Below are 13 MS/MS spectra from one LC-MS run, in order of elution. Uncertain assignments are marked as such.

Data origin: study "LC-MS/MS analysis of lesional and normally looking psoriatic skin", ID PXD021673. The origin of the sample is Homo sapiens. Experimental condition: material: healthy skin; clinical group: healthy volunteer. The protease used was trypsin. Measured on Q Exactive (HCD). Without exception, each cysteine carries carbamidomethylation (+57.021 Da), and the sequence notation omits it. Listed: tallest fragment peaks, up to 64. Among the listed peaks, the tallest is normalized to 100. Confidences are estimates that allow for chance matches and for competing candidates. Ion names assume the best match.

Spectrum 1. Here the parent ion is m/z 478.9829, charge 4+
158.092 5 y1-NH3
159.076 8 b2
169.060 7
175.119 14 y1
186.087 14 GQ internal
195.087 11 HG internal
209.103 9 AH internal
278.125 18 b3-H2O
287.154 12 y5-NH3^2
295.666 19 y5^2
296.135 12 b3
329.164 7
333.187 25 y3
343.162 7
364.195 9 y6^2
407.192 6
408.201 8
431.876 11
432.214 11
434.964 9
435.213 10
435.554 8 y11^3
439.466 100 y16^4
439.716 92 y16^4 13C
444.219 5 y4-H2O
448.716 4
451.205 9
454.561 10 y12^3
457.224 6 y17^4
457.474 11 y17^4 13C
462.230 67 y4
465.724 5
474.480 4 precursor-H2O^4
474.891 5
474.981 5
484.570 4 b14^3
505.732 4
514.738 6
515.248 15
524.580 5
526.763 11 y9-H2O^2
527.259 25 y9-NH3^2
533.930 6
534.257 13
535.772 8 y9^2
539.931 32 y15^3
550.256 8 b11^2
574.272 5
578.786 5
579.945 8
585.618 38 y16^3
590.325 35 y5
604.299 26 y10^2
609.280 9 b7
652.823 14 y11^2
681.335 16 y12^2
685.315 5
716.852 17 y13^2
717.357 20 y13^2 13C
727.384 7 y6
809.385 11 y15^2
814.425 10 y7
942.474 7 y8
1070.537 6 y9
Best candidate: SAHGQAGPHQQSHKESAR 99%
Share of listed intensity explained: 81% | Precursor neutral mass: 1911.902 Da

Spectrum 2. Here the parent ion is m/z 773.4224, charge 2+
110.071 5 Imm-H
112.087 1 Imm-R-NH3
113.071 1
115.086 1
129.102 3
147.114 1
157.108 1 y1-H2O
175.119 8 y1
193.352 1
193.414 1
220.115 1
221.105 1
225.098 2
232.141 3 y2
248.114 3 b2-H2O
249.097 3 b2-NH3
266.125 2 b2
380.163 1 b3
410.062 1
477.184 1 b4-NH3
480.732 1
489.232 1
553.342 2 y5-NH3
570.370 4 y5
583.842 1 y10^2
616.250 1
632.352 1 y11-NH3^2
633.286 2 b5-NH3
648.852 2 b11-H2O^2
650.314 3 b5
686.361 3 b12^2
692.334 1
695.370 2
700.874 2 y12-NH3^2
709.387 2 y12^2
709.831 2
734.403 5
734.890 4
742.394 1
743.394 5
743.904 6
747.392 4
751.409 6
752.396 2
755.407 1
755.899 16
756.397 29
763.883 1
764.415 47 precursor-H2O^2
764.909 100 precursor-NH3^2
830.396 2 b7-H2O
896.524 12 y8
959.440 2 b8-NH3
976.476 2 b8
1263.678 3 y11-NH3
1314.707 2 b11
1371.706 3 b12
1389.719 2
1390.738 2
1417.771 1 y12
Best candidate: QHNNRPTQPLKGR 99%
Share of listed intensity explained: 68% | Precursor neutral mass: 1544.830 Da

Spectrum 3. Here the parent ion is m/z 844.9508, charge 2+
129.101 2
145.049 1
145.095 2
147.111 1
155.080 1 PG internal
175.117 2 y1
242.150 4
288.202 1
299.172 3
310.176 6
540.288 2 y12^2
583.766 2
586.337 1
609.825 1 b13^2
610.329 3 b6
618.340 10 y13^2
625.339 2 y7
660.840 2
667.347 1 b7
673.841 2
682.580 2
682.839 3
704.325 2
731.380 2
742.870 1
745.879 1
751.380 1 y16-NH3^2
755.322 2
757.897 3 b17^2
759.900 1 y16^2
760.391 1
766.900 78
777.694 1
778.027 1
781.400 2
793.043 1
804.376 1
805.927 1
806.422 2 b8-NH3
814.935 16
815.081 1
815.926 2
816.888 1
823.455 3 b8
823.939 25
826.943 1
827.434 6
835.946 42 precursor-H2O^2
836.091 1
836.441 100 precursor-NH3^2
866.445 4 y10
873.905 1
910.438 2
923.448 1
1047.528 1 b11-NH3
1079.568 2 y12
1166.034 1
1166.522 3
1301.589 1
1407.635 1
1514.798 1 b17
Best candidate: GLPGERGRP(+15.99)GAPGPAGAR 35%; alternatively anything else 65%
Precursor neutral mass: 1687.887 Da

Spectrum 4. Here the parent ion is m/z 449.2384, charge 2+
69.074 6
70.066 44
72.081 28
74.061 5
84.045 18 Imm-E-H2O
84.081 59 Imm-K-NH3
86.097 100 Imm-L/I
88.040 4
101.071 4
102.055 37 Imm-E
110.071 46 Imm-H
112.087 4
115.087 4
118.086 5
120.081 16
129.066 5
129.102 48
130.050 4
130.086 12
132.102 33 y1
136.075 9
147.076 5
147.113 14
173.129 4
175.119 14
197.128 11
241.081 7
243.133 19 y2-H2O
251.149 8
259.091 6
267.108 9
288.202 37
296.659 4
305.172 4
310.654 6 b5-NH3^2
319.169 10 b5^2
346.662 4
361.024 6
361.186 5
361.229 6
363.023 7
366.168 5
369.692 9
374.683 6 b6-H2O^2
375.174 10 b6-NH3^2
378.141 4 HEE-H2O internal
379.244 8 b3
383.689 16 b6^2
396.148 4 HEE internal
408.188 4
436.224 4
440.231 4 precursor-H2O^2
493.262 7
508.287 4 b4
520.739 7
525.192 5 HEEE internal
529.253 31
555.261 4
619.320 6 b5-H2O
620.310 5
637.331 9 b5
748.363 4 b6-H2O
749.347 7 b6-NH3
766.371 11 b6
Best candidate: KLHEEEI 65%; alternatively KLHEEEL 20%
The sequence fits with Ile and with Leu.
Precursor neutral mass: 896.462 Da

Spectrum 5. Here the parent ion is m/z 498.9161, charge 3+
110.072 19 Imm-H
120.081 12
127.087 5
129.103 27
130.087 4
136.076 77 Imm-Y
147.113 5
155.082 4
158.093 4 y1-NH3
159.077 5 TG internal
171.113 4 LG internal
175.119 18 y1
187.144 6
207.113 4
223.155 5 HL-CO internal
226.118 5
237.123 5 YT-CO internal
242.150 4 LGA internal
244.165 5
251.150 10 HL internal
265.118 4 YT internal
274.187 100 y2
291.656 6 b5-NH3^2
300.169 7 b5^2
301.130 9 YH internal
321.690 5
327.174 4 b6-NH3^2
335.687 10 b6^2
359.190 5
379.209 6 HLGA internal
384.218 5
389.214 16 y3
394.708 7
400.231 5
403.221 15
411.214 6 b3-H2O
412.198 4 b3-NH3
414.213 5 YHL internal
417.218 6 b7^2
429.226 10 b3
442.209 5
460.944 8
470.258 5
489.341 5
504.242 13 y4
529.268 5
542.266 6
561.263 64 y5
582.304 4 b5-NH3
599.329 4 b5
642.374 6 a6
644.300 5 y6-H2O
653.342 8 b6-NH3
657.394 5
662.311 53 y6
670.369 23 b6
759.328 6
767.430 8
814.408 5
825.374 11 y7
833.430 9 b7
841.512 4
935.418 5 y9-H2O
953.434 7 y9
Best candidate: KYHLGAYTGDDVR 99%
Share of listed intensity explained: 75% | Precursor neutral mass: 1493.726 Da

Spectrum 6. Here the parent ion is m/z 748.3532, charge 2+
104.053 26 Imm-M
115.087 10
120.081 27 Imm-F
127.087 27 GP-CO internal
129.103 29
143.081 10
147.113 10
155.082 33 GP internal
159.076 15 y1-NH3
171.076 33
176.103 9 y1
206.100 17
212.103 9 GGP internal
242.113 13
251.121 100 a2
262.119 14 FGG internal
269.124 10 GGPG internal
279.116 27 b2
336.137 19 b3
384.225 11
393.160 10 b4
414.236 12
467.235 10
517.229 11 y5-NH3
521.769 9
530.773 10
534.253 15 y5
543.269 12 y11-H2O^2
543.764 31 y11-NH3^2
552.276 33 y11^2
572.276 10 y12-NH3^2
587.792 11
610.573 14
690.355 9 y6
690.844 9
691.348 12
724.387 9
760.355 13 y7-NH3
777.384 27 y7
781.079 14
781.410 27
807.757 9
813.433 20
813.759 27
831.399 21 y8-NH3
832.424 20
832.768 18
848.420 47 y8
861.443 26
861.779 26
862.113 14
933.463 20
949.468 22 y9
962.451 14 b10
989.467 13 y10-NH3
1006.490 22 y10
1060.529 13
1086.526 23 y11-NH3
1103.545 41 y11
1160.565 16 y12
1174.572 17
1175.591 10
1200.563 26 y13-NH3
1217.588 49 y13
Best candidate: MFGGPGTASRPSSSR(+0.98) 90%
Share of listed intensity explained: 61% | Precursor neutral mass: 1494.692 Da

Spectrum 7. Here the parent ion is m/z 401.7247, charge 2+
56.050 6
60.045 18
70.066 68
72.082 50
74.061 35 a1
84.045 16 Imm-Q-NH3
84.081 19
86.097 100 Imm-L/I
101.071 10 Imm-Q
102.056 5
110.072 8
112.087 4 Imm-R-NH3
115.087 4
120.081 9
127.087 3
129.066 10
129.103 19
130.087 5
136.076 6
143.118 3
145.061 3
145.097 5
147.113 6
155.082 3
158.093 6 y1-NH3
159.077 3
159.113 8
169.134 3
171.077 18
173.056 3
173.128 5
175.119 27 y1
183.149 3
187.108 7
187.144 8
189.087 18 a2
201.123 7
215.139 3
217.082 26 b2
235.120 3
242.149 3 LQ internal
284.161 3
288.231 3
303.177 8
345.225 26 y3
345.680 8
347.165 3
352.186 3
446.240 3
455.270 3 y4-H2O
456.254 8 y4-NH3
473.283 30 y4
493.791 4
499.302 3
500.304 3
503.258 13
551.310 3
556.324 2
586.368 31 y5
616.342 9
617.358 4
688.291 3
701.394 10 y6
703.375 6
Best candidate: TDLQGLR 99%
Share of listed intensity explained: 47% | Precursor neutral mass: 801.435 Da

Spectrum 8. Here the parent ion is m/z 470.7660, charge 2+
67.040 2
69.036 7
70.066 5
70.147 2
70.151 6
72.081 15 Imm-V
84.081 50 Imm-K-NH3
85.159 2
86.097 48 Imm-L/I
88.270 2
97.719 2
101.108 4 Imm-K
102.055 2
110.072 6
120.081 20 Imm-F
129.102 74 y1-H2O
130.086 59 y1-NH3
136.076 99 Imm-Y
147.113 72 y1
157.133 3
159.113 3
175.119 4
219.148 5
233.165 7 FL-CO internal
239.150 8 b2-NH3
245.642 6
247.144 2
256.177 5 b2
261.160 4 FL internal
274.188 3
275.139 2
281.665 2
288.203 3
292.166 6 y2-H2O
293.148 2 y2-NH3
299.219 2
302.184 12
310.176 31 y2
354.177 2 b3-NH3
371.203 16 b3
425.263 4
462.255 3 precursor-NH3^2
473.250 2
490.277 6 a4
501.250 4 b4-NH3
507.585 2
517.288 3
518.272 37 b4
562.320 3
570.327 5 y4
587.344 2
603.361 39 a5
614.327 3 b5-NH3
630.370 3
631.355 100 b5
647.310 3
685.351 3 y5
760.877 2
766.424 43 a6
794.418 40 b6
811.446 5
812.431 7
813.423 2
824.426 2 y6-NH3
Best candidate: VRDFLYK 98%
Share of listed intensity explained: 87% | Precursor neutral mass: 939.517 Da

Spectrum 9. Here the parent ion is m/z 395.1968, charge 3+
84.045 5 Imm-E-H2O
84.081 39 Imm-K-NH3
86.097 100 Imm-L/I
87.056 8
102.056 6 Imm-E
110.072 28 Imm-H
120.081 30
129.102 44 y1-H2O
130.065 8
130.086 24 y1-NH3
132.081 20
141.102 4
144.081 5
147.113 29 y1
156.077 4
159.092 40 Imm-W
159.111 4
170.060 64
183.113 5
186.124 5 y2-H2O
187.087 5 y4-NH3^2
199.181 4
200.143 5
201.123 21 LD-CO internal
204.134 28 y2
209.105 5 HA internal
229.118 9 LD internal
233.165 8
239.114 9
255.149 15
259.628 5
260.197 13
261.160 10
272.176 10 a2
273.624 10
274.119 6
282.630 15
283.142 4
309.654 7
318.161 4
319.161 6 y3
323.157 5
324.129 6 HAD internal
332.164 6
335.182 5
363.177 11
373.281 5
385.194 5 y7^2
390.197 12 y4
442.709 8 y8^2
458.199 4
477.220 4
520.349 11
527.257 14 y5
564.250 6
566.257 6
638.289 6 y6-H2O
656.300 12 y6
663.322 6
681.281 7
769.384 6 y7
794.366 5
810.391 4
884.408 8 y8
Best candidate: WLDIEHADGK 99%
Share of listed intensity explained: 58% | Precursor neutral mass: 1182.569 Da

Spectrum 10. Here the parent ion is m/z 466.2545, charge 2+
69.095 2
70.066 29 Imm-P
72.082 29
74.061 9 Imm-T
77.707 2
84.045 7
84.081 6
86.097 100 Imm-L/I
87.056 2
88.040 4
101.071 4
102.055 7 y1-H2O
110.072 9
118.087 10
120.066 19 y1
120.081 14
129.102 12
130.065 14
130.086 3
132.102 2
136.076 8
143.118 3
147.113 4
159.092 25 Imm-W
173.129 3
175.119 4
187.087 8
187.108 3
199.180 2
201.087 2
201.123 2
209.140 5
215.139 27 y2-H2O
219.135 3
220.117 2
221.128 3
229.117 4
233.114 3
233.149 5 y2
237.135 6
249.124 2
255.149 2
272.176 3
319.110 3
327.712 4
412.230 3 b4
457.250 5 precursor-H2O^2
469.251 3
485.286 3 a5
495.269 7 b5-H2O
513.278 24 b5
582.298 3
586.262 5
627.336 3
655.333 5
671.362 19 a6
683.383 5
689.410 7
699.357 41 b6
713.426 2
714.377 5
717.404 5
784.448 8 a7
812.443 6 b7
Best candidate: RAPSTWLT 95%
Share of listed intensity explained: 58% | Precursor neutral mass: 930.494 Da

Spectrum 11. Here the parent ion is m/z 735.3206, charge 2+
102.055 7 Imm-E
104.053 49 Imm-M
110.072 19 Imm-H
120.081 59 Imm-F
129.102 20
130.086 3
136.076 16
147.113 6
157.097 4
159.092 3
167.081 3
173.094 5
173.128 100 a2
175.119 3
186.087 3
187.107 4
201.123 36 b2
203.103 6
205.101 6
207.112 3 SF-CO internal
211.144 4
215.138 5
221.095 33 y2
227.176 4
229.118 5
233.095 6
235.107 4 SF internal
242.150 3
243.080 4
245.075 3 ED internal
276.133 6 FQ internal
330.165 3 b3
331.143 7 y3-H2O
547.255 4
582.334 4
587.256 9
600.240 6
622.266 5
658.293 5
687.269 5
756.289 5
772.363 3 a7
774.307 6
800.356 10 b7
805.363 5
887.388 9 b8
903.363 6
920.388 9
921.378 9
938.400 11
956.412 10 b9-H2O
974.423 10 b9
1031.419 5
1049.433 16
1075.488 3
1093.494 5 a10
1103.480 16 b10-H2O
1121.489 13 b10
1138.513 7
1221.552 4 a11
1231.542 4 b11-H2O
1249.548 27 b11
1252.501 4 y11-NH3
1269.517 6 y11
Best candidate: SIEDFAHSSFQMA 99%
Share of listed intensity explained: 66% | Precursor neutral mass: 1468.627 Da

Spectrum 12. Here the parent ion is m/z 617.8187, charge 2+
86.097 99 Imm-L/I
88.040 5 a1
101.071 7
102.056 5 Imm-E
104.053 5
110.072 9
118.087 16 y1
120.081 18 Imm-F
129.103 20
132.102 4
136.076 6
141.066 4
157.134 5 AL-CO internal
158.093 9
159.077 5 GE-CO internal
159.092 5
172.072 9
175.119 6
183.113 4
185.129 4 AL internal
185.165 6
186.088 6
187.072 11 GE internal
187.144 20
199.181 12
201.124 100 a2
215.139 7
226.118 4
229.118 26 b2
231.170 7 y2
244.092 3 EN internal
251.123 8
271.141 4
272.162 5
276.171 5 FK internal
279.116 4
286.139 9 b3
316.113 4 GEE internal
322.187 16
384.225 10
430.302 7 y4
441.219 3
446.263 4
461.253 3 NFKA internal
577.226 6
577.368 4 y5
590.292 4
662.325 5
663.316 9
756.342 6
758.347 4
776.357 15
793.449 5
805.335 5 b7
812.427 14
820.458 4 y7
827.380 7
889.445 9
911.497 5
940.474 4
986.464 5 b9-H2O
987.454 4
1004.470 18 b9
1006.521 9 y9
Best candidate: DLGEENFKALV 99%
Share of listed intensity explained: 56% | Precursor neutral mass: 1233.623 Da

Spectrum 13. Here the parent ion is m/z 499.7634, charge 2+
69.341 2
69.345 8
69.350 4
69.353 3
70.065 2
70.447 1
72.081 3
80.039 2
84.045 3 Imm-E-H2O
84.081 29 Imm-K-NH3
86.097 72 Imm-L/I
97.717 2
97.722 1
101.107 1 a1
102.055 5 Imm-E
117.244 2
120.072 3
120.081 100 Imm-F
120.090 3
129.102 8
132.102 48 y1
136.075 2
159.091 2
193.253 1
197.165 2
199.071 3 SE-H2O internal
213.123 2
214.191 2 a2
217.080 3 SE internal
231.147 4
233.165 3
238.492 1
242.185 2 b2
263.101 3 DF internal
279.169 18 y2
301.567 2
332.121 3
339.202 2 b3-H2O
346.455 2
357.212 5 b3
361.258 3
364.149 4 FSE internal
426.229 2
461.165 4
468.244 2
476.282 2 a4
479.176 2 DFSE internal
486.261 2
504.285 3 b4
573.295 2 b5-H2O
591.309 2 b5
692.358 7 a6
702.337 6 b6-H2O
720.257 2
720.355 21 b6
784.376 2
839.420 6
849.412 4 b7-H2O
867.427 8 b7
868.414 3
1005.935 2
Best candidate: KIDFSEFL 99%
Share of listed intensity explained: 79% | Precursor neutral mass: 997.512 Da